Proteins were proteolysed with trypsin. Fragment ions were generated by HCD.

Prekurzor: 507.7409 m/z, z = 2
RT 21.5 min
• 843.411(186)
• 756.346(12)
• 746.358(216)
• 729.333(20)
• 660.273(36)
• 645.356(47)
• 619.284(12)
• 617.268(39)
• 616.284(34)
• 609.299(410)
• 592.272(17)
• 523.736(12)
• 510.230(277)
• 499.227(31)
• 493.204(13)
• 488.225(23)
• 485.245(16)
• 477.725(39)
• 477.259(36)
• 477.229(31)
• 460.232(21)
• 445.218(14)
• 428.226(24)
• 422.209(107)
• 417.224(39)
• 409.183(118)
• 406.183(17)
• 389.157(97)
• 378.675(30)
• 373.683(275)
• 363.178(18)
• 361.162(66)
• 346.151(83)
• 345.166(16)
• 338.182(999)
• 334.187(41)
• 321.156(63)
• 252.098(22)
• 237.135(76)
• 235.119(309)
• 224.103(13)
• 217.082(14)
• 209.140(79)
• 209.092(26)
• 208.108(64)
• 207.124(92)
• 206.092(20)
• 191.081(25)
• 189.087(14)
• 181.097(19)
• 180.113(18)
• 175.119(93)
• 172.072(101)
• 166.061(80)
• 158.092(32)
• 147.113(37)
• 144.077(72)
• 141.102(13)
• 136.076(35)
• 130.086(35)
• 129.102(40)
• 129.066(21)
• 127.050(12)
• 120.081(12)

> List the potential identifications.
[Carbamyl]-QPHVGDYR
Chance of being right: 99%

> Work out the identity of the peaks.
y1+ 175.119 | y2+ 338.182 | y4+ 510.230 | y5+ 609.299 | y6+ 746.358 | y6++ 373.683 | y7+ 843.411 | y7++ 422.209 | b1+ 172.072 | b3+ 406.183 | y1-NH3+ 158.092 | y2-NH3+ 321.156 | y4-NH3+ 493.204 | y5-NH3+ 592.272 | y6-NH3+ 729.333 | b2-NH3+ 252.098 | b3-NH3+ 389.157 | b4-NH3+ 488.225 | b6-NH3+ 660.273 | a1+ 144.077 | p-NH3++ 499.227 | internal-PH-CO 207.124 | internal-HV-CO 209.140 | internal-PH 235.119 | internal-HV 237.135 | internal-PHV 334.187 | internal-HVGD 409.183 | Imm-Y 136.076

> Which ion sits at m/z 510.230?
m/z 510.230 corresponds to y4+, i.e. the last 4 residues (GDYR), charge 1+.

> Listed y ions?
y1, y2, y4, y5, y6 and y7.

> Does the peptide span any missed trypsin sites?
Zero missed sites.